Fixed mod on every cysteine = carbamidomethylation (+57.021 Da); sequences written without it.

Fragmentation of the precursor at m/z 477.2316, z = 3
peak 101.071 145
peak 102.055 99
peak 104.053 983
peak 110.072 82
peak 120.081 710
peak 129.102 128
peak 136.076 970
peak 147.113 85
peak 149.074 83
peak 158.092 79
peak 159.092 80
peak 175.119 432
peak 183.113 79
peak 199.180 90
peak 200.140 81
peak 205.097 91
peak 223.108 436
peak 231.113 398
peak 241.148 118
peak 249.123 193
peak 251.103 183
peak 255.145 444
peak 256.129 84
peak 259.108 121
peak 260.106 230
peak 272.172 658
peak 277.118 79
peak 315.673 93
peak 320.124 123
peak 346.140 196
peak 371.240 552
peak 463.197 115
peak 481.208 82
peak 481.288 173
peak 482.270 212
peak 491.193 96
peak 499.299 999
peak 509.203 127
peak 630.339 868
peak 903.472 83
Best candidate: EFSYSSVMQVPR, high, 99%
Theoretical neutral mass: 1428.6708 Da | Precursor mass error: +1.6 ppm | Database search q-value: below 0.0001 | Taxon: Aliivibrio salmonicida | Observed mass: 1428.673 Da
Assigned peaks: 499.299 = y4, 104.053 = imm(M), 136.076 = imm(Y), 630.339 = y5, 120.081 = imm(F), 272.172 = y2, 371.240 = y3, 255.145 = y2-NH3, 223.108 = internal-SY-CO, 175.119 = y1, 260.106 = internal-MQ, 482.270 = y4-NH3, 346.140 = b3-H2O, 249.123 = a2, 251.103 = internal-SY, 481.288 = y4-H2O, 101.071 = imm(Q), 509.203 = b4-H2O, 259.108 = b2-H2O, 102.055 = a1, 315.673 = y5^2+, 903.472 = y8, 158.092 = y1-NH3, 277.118 = b2

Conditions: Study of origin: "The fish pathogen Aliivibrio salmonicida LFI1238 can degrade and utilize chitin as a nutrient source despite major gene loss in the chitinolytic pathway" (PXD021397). The sample material stems from Aliivibrio salmonicida LFI1238. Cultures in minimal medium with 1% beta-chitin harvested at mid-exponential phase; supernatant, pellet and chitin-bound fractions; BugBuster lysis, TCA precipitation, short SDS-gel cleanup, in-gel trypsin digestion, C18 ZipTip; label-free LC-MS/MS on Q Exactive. Recorded for this sample: strain: LFI1238; medium: minimal medium with 1% beta-chitin as sole carbon source; time: mid-exponential phase. Proteins were digested with trypsin. Instrument and fragmentation method: Q Exactive, HCD.